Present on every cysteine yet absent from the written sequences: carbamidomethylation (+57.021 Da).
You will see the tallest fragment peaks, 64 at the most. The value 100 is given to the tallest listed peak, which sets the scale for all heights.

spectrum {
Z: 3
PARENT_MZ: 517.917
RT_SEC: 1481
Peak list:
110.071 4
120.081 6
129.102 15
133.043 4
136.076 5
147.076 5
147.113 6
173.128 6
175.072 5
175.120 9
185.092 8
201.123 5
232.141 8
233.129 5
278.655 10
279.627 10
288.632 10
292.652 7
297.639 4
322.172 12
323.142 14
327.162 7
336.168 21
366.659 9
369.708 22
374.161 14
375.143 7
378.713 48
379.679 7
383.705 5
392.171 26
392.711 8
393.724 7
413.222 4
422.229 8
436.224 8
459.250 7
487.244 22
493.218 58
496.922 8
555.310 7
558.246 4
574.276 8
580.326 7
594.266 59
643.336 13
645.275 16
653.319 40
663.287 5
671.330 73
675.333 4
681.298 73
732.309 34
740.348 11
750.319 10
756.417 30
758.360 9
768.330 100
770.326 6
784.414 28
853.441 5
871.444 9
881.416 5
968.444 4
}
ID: GCRLPSISSTTCGR
Probability: 0.99
Competing matches: none
Mods: only the fixed ones
Theoretical neutral mass: 1550.7293 Da
Stretches of unproven order: G1-R3
Peaks accounted for: 133.043: immonium C(cam); 147.076: SS-CO internal; 173.128: SI-CO internal; 175.072: SS internal; 175.120: y1; 185.092: PS internal; 201.123: SI internal; 232.141: y2; 288.632: y5-H2O^2+; 292.652: b5^2+; 297.639: y5^2+; 327.162: b6-H2O^2+; 336.168: b6^2+; 374.161: b3; 375.143: y3-NH3; 383.705: b7-H2O^2+; 392.171: y3; 392.711: b7^2+; 436.224: b8^2+; 459.250: a4; 487.244: b4; 493.218: y4; 594.266: y5; 643.336: a6; 653.319: b6-H2O; 663.287: y6-H2O; 671.330: b6; 681.298: y6; 750.319: y7-H2O; 756.417: a7; 768.330: y7; 784.414: b7; 853.441: b8-H2O; 871.444: b8; 881.416: y8; 968.444: y9

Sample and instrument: Experimental condition: run type: standard. Fragmentation technique: HCD. These are synthetic peptides, not a digest.